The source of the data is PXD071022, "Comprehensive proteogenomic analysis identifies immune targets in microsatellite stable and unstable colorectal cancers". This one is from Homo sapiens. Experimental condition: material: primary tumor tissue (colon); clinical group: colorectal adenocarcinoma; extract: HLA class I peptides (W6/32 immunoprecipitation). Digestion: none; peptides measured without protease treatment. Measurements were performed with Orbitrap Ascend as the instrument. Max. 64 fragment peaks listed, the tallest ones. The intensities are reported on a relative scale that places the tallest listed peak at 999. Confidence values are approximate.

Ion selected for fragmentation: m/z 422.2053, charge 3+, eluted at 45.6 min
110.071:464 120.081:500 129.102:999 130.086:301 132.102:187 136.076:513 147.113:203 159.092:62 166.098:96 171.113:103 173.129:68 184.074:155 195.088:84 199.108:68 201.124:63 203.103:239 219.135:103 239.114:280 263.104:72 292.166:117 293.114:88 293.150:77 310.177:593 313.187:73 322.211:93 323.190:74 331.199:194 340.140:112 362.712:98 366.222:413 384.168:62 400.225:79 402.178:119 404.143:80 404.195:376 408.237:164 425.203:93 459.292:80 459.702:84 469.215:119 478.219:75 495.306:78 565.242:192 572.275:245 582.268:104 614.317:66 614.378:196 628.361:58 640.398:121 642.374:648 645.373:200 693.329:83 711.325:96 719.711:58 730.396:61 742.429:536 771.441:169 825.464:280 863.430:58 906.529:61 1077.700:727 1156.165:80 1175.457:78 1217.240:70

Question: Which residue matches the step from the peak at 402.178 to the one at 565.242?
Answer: It works out to 163.064, which fits tyrosine (Y) (residue mass 163.063).

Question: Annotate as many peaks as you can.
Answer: 147.113 = y1 +K, 310.177 = y2 +Y, 425.203 = y3 +D, 572.275 = y4 +F, 863.430 = y6 +YK, 239.114 = b2 +HT, 402.178 = b3 +Y, 565.242 = b4 +Y, 478.219 = b7^2 +KFD, 129.102 = y1-18, 130.086 = y1-17, 292.166 = y2-18, 293.150 = y2-17, 384.168 = b3-18, 469.215 = b7-18^2, 110.071 = Imm-H, 120.081 = Imm-F, 136.076 = Imm-Y

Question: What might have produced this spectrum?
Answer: HTYYKFDYK - confident

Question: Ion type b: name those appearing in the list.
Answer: b2, b3, b4 and b7.

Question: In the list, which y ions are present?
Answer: y1, y2, y3, y4 and y6.

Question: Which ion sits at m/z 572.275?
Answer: m/z: 572.275 | Ion: y4 | Description: the last 4 residues (FDYK), charge 1+

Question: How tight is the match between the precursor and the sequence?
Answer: With a calculated m/z of 422.2048, the error comes to +1.3 ppm.